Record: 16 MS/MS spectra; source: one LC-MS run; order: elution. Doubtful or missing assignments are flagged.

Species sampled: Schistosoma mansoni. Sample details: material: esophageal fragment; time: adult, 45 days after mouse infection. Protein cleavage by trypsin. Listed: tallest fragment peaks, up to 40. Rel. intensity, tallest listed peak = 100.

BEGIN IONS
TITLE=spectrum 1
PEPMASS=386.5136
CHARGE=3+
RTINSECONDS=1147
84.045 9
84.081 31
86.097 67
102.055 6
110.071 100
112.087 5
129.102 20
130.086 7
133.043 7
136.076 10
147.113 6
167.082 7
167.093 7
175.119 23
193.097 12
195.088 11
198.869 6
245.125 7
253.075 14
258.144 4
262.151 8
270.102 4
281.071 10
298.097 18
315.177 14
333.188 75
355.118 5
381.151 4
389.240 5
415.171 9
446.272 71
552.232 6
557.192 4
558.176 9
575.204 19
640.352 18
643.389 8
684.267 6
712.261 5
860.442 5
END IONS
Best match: C(+57.02)HGYGHIASR
P(correct): 99%
What each peak is: 175.119 y1; 262.151 y2; 333.188 y3; 446.272 y4; 640.352 y6; 860.442 y8; 298.097 b2; 355.118 b3; 575.204 b5; 712.261 b6; 245.125 y2-17; 315.177 y3-18; 557.192 b5-18; 133.043 a1; 270.102 a2; 684.267 a6; 167.093 HG-28 internal; 195.088 HG internal; 415.171 HGYG internal; 86.097 Imm-L/I; 110.071 Imm-H; 112.087 Imm-R-17; 136.076 Imm-Y

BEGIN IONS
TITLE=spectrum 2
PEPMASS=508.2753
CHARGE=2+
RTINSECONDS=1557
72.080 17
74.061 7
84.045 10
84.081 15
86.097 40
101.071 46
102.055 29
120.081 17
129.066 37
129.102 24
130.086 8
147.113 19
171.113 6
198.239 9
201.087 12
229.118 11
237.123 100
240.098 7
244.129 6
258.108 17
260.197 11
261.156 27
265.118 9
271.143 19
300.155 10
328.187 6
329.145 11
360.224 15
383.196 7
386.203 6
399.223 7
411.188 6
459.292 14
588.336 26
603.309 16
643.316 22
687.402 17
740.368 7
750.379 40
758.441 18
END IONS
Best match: GAEAVEVVNK
P(correct): 99%
What each peak is: 147.113 y1; 261.156 y2; 360.224 y3; 459.292 y4; 588.336 y5; 687.402 y6; 758.441 y7; 129.066 b2; 258.108 b3; 329.145 b4; 129.102 y1-18; 130.086 y1-17; 244.129 y2-17; 240.098 b3-18; 101.071 a2; 300.155 EAV internal; 328.187 VEV internal; 399.223 AVEV internal; 72.080 Imm-V; 84.045 Imm-E-18; 84.081 Imm-K-17; 102.055 Imm-E

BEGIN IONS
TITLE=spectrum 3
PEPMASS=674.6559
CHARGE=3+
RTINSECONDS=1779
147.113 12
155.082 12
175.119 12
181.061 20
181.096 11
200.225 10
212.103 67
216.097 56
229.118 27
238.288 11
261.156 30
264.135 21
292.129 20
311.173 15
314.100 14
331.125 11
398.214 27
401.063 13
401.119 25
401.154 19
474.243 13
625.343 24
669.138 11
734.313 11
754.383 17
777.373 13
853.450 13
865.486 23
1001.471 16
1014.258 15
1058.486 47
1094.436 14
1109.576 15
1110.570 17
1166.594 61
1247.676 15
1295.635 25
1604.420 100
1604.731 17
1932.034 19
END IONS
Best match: SQDSPNVEGPGTVENIHNK
P(correct): 90%
What each peak is: 147.113 y1; 261.156 y2; 398.214 y3; 625.343 y5; 754.383 y6; 853.450 y7; 216.097 b2; 331.125 b3; 314.100 b3-17; 212.103 GPG internal; 311.173 PNV internal

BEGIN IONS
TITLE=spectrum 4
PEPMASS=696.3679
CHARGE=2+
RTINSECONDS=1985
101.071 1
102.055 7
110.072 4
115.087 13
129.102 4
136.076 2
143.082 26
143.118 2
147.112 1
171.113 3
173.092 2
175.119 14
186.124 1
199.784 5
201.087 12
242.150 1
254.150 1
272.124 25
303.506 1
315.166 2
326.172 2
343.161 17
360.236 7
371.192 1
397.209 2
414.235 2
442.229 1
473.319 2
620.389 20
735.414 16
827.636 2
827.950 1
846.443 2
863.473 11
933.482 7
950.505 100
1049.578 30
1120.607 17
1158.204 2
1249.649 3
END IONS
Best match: AAEAVSQDFIGKR
P(correct): 99%
What each peak is: 175.119 y1; 360.236 y3; 473.319 y4; 620.389 y5; 735.414 y6; 863.473 y7; 950.505 y8; 1049.578 y9; 1120.607 y10; 1249.649 y11; 143.082 b2; 272.124 b3; 343.161 b4; 442.229 b5; 846.443 y7-17; 933.482 y8-17; 115.087 a2; 315.166 a4; 414.235 a5; 143.118 AV-28 internal; 171.113 AV internal; 173.092 AE-28 internal; 186.124 GK internal; 201.087 AE internal; 371.192 AEAV internal; 101.071 Imm-Q; 102.055 Imm-E

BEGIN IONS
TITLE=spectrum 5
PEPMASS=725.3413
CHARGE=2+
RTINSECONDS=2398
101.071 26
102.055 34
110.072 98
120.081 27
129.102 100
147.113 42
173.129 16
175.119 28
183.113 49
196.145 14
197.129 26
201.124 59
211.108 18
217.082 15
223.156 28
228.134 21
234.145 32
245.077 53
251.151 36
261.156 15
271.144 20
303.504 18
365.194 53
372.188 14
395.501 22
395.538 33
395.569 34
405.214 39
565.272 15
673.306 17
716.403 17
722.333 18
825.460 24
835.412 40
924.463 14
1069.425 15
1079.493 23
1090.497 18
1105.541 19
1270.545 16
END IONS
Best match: QLEDELESTETR
P(correct): 90%
What each peak is: 175.119 y1; 405.214 y3; 722.333 y6; 835.412 y7; 1079.493 y9; 101.071 a1; 102.055 Imm-E

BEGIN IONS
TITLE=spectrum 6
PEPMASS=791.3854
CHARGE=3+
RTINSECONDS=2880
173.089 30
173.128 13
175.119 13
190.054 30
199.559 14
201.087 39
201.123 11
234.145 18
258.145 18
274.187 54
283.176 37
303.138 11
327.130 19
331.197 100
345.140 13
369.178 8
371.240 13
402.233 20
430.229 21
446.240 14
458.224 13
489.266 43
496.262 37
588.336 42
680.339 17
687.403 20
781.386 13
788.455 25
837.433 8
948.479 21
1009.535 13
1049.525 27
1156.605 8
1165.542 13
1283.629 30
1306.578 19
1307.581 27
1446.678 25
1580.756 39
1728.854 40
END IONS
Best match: AESGIADPGKYSFTC(+57.02)TVVSAPSK
P(correct): 99%
What each peak is: 234.145 y2; 331.197 y3; 402.233 y4; 489.266 y5; 588.336 y6; 687.403 y7; 788.455 y8; 948.479 y9; 1049.525 y10; 1283.629 y12; 1446.678 y13; 1728.854 y16; 201.087 b2; 345.140 b4; 458.224 b5; 327.130 b4-18; 173.089 a2; 430.229 a5; 173.128 TV-28 internal; 201.123 TV internal; 258.145 SGI internal; 283.176 PGK internal; 446.240 PGKY internal; 680.339 PGKYSF internal

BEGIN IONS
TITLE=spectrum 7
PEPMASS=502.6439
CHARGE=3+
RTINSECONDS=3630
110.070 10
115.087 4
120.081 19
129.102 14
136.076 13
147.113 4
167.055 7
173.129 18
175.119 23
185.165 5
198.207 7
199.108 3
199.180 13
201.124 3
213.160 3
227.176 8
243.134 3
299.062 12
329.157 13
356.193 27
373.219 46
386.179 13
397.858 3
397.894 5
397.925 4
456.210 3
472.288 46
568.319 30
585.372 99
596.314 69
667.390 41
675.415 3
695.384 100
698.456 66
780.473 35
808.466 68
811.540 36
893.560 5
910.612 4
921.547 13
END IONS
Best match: RGDGPIVLILVPTR
P(correct): 99%
What each peak is: 175.119 y1; 373.219 y3; 472.288 y4; 585.372 y5; 698.456 y6; 811.540 y7; 910.612 y8; 675.415 y13(2+); 329.157 b3; 386.179 b4; 596.314 b6; 695.384 b7; 808.466 b8; 921.547 b9; 356.193 y3-17; 568.319 a6; 667.390 a7; 780.473 a8; 893.560 a9; 185.165 IV-28 internal; 199.108 PT internal; 199.180 LI-28 internal; 213.160 IV internal; 227.176 LI internal

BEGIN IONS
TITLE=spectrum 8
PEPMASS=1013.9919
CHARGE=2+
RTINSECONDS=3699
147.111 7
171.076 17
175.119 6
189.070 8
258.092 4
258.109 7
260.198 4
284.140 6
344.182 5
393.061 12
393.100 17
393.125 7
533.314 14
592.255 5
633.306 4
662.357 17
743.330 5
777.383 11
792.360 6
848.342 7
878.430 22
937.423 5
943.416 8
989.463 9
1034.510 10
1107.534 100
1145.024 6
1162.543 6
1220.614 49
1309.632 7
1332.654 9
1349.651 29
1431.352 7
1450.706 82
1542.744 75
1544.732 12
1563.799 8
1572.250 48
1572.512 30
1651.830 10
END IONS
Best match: GMSTSLTEITQTDEC(+57.02)LLK
P(correct): 99%
What each peak is: 147.111 y1; 260.198 y2; 533.314 y4; 662.357 y5; 777.383 y6; 878.430 y7; 1107.534 y9; 1220.614 y10; 1349.651 y11; 1450.706 y12; 1563.799 y13; 189.070 b2; 989.463 y8-17; 1332.654 y11-17; 258.092 b3-18; 344.182 LTE internal

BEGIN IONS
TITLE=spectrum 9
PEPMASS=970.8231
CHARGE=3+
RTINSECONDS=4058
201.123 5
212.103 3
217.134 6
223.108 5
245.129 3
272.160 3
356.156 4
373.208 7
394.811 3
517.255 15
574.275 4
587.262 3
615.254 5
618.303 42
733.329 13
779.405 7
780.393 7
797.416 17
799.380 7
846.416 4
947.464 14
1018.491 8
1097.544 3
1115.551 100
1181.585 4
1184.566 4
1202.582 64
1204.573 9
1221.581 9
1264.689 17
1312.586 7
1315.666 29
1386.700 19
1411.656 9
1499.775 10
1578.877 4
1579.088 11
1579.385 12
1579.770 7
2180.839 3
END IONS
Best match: SLAGPNSGLPNGSC(+57.02)VLAISPATLDTPMNR
P(correct): 99%
What each peak is: 517.255 y4; 618.303 y5; 733.329 y6; 846.416 y7; 947.464 y8; 1018.491 y9; 1115.551 y10; 1202.582 y11; 1315.666 y12; 1386.700 y13; 1499.775 y14; 201.123 b2; 272.160 b3; 797.416 b9; 1312.586 b14; 1411.656 b15; 1097.544 y10-18; 1184.566 y11-18; 779.405 b9-18; 780.393 b9-17; 212.103 PN internal; 356.156 GPNS internal; 615.254 PNGSC(+57.02)V internal

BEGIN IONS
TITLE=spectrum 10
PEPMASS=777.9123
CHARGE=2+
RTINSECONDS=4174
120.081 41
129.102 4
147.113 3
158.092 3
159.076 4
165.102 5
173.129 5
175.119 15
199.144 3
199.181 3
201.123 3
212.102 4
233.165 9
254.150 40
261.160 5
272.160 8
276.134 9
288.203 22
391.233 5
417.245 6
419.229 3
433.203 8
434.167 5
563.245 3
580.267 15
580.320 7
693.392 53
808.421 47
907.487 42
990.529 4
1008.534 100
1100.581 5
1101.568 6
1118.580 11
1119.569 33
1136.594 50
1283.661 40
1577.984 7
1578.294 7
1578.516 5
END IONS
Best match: ASLFQTVDLYELR
P(correct): 99%
What each peak is: 175.119 y1; 288.203 y2; 417.245 y3; 693.392 y5; 808.421 y6; 907.487 y7; 1008.534 y8; 1136.594 y9; 1283.661 y10; 159.076 b2; 272.160 b3; 419.229 b4; 158.092 y1-17; 990.529 y8-18; 1118.580 y9-18; 1119.569 y9-17; 254.150 b3-18; 391.233 a4; 173.129 SL-28 internal; 201.123 SL internal; 233.165 LF-28 internal; 261.160 LF internal; 276.134 FQ internal; 120.081 Imm-F

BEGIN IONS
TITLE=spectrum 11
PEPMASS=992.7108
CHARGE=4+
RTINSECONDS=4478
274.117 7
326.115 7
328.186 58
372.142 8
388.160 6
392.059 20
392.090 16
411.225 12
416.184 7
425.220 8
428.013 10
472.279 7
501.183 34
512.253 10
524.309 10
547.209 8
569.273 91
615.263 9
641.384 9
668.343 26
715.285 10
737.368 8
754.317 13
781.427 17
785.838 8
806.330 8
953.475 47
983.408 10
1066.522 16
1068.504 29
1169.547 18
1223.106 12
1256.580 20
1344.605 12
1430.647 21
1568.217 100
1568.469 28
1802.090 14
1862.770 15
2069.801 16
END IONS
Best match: VEVISLIDEYGVNKC(+57.02)DTNTSWNSSSTDGDLVGSFMK
P(correct): 90%
What each peak is: 425.220 y3; 512.253 y4; 569.273 y5; 668.343 y6; 781.427 y7; 953.475 y9; 1068.504 y10; 1169.547 y11; 1256.580 y12; 1430.647 y14; 328.186 b3; 641.384 b6; 274.117 SW internal; 388.160 SWN internal

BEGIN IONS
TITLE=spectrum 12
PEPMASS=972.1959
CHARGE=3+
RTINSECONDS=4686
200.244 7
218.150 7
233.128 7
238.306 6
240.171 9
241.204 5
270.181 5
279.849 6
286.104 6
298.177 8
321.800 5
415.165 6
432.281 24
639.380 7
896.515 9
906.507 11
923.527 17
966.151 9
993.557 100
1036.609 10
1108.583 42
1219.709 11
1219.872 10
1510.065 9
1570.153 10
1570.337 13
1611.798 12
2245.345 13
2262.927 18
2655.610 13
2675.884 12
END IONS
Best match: IGVLQANNLIGPISSDTLDPYSTITLAK
P(correct): 90%
What each peak is: 218.150 y2; 432.281 y4; 896.515 y8; 993.557 y9; 1108.583 y10; 1611.798 y15; 270.181 b3; 923.527 b9; 1036.609 b10; 906.507 b9-17; 298.177 PIS internal

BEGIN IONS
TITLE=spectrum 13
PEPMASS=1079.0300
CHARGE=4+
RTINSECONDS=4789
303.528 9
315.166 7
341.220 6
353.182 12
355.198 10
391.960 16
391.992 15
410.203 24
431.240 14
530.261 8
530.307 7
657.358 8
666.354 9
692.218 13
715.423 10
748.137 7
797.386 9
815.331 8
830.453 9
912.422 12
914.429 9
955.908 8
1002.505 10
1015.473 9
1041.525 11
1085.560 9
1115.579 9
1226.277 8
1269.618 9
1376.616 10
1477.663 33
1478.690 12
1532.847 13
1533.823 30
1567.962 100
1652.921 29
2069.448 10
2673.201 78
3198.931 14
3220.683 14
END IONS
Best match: INLTNTPGSLITQTSVPC(+57.02)GMMDFLKDAYELGDDGKVHFK
P(correct): 90%
What each peak is: 431.240 y3; 530.307 y4; 715.423 y6; 830.453 y7; 1002.505 y9; 1115.579 y10; 797.386 y14(2+); 2673.201 y23; 341.220 b3; 657.358 b6; 315.166 KDA internal; 355.198 PGSL internal; 692.218 PC(+57.02)GMMD internal

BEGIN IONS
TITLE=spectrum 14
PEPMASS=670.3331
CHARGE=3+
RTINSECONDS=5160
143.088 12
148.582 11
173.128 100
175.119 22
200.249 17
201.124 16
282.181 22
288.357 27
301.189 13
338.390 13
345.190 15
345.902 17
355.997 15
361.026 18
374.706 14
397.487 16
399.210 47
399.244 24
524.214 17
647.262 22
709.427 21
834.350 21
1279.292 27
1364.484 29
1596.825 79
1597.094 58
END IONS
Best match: TVNPALLFAFTYFDM(+15.99)SR
P(correct): 90%
What each peak is: 175.119 y1; 524.214 y4; 834.350 y6; 201.124 b2; 709.427 b7; 345.190 y3-64; 173.128 a2; 282.181 PAL internal

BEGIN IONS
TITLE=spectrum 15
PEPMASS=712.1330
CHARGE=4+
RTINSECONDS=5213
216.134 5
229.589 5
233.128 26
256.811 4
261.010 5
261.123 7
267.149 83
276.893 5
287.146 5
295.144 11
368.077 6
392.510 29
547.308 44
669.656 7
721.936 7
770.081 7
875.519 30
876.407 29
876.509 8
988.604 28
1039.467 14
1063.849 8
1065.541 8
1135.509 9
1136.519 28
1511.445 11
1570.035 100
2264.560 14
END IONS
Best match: FFEGTAEQM(+15.99)FKALIEVLSKLPTTTK
P(correct): 60%
Other contenders: another sequence or form 40%
What each peak is: 547.308 y5; 875.519 y8; 988.604 y9; 295.144 b2; 267.149 a2

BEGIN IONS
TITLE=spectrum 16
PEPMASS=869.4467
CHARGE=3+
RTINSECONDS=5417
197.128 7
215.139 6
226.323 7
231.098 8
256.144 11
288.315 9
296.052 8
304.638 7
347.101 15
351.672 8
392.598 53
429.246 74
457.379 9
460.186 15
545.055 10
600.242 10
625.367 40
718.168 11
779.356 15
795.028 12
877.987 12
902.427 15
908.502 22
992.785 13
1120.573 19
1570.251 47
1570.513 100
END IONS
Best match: C(+57.02)DALITDLLTELQPDPWPVPQGK
P(correct): 90%
What each peak is: 429.246 y4; 625.367 y6; 908.502 y8; 1120.573 y10; 347.101 b3; 460.186 b4; 902.427 b8; 256.144 y5-17(2+)